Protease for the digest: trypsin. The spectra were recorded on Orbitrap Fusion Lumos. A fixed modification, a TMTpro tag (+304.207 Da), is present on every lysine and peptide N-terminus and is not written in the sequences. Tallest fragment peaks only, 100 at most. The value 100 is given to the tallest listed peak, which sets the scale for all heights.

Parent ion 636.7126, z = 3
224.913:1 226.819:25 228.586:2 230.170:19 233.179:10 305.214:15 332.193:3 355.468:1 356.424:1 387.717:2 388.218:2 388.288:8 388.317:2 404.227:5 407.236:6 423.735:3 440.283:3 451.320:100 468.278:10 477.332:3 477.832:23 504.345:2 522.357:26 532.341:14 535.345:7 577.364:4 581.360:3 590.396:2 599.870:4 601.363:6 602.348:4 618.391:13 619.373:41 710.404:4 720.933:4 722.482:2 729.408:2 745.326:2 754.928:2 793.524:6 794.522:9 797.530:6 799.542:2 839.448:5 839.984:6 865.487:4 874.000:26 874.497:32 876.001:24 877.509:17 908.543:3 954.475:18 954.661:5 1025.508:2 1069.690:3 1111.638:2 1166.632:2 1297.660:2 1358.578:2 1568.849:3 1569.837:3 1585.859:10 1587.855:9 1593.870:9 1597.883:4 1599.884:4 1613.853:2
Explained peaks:
| m/z | ion |
|---|---|
| 451.32 | y1 +K |
| 954.66 | y3 +AK |
| 477.83 | y3 2+ |
| 1069.69 | y4 +N(deam) |
| 535.35 | y4 2+ |
| 599.87 | y5 2+ +E |
| 720.93 | y7 2+ +LE |
| 468.28 | b1 +Y |
| 581.36 | b2 +L |
| 710.40 | b3 +E |
| 839.45 | b4 +E |
| 954.48 | b5 +N(deam) |
| 1025.51 | b6 +A |
| 729.41 | b7 2+ +K |
| 440.28 | a1 |
| 619.37 | internal N(deam)AK |
| 305.21 | whole tag |
ID: YLEEN(deam)AKK (prob. 0.99)
PTMs: deamidation on N5
Theoretical neutral mass: 1907.1186 Da
Precursor error: -1.4 ppm
Cleavages seen: 7 of 7
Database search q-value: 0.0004
Precursor neutral mass: 1907.116 Da